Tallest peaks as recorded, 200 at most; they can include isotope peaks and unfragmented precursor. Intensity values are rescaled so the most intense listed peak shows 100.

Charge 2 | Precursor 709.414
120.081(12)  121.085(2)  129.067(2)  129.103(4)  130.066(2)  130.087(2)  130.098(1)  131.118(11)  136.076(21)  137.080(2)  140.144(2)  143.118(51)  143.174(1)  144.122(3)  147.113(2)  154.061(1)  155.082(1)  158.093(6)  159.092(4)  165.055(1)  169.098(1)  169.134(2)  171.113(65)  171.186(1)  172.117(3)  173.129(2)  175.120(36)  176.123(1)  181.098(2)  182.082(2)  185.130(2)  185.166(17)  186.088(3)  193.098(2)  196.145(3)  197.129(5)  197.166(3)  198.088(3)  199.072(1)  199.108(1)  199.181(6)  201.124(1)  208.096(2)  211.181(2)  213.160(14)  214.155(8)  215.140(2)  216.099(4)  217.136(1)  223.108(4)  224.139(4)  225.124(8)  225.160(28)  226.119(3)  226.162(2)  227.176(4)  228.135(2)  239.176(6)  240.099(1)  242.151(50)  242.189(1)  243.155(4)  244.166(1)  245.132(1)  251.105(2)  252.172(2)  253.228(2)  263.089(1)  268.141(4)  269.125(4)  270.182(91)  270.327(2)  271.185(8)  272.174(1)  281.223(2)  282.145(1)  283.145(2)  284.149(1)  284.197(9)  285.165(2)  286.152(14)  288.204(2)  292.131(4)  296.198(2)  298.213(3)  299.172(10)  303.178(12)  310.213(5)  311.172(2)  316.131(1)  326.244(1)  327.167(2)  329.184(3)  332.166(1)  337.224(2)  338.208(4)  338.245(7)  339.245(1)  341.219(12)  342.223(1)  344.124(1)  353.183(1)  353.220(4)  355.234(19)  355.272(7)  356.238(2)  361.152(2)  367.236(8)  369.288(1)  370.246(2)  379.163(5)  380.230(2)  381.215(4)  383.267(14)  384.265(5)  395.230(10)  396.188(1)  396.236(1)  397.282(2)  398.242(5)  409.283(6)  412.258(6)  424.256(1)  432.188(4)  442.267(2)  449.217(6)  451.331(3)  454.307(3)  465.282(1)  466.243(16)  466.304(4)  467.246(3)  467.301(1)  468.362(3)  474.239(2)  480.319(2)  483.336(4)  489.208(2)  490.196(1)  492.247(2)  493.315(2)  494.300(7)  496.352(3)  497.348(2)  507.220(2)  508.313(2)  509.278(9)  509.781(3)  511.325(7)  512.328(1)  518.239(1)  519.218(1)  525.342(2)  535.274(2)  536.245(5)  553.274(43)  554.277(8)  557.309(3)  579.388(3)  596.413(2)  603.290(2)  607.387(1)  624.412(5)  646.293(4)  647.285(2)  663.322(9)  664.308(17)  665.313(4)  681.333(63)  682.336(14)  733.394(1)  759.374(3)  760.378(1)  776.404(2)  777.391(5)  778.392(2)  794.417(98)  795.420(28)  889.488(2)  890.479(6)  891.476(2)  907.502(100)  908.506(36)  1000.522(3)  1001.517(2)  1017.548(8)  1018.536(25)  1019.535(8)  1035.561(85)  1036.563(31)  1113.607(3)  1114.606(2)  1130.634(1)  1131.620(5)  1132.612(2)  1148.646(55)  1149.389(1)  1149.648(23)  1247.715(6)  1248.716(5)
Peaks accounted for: y_1 at 175.120; y_2 at 303.178; y_3 at 466.243; y_4 at 553.274; y_5 at 681.333; y_6 at 794.417; y_7 at 907.502; y_8 at 1035.561; y_9 at 1148.646; y_10 at 1247.715; b_2 at 171.113; b_3 at 270.182; b_4 at 383.267; b_5 at 511.325; b_6 at 624.412; y_1-NH3 at 158.093; y_2-H2O at 285.165; y_2-NH3 at 286.152; y_3-NH3 at 449.217; y_4-NH3 at 536.245; y_5-H2O at 663.322; y_5-NH3 at 664.308; y_6-H2O at 776.404; y_6-NH3 at 777.391; y_7-H2O at 889.488; y_7-NH3 at 890.479; y_8-H2O at 1017.548; y_8-NH3 at 1018.536; y_8-H2O²⁺ at 509.278; y_9-H2O at 1130.634; y_9-NH3 at 1131.620; b_3-H2O at 252.172; b_5-H2O at 493.315; b_5-NH3 at 494.300; b_6-NH3 at 607.387; a_2 at 143.118; a_3 at 242.189; a_4 at 355.272; a_6 at 596.413; internal LV-CO at 185.166; internal QS-H2O at 198.088; internal LI-CO at 199.181; internal LV at 213.160; internal LQ-CO at 214.155; internal QS at 216.099; internal SY-CO at 223.108; internal LI at 227.176; internal LQ at 242.151; internal SY at 251.105; internal YQ at 292.131; internal IQS-H2O at 311.172; internal LVL at 326.244; internal IQS at 329.184; internal VLQ at 341.219; internal LQL at 355.234; internal QSY-H2O at 361.152; internal QSY at 379.163; internal LIQS at 442.267; internal LVLQ at 454.307; internal IQSY at 492.247; internal QSYQ at 507.220; Imm-Y at 136.076; Imm-Y+i at 137.080; a_2+i at 144.122; b_2+i at 172.117; y_1+i at 176.123; internal LQ+i at 243.155; b_3+i at 271.185; internal VLQ+i at 342.223; internal LQL+i at 356.238; y_3+i at 467.246; y_8-H2O²⁺+i at 509.781; b_5+i at 512.328; y_4+i at 554.277; y_5-NH3+i at 665.313; y_5+i at 682.336; y_6-NH3+i at 778.392; y_6+i at 795.420; y_7-NH3+i at 891.476; y_7+i at 908.506; y_8-NH3+i at 1019.535; y_8+i at 1036.563; y_9+i at 1149.648; y_10+i at 1248.716
Best match: GLVLQLIQSYQR, probability 99%
PTMs: none | Explained intensity: 79% | Bonds covered: 10 of 11 | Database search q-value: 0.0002 | Observed mass: 1416.813 Da

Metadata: The sample under study is from Homo sapiens. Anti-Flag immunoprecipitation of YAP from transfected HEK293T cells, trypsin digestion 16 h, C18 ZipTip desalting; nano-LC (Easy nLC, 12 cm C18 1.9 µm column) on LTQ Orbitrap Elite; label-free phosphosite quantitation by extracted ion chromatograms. enzyme=trypsin. Measured on LTQ Orbitrap Elite (HCD).